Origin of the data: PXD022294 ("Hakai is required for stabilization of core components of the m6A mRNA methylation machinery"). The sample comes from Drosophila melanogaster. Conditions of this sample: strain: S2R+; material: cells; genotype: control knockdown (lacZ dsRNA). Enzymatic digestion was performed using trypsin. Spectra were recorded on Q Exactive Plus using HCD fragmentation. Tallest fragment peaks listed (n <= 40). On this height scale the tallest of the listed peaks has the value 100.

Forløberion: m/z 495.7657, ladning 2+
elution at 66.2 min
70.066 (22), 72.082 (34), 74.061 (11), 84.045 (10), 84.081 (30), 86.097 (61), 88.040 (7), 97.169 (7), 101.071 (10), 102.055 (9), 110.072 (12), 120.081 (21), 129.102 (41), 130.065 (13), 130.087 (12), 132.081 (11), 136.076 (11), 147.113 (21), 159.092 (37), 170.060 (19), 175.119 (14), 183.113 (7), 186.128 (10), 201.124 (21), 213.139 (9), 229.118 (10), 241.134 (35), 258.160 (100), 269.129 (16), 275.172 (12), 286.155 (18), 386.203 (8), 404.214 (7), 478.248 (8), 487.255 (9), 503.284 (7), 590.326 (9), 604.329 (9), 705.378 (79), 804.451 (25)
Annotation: 147.11 = y1 +K | 275.17 = y2 +Q | 404.21 = y3 +E | 503.28 = y4 +V | 604.33 = y5 +T | 705.38 = y6 +T | 804.45 = y7 +V | 286.16 = b2 +WV | 129.10 = y1-H2O | 130.09 = y1-NH3 | 386.20 = y3-H2O | 258.16 = a2 | 487.26 = precursor-NH3²⁺ | 183.11 = VT-H2O internal | 201.12 = VT internal | 229.12 = VE internal | 72.08 = imm V | 74.06 = imm T | 84.05 = imm E-H2O | 84.08 = imm K-NH3 | 101.07 = imm Q | 102.06 = imm E | 159.09 = imm W
Match: WVTTVEQK (0.99)
Modified residues: none; Formula: C45H71N11O14; Explained intensity: 65%; Organism: Drosophila melanogaster; Measured neutral mass: 989.517 Da; Stretches of unproven order: none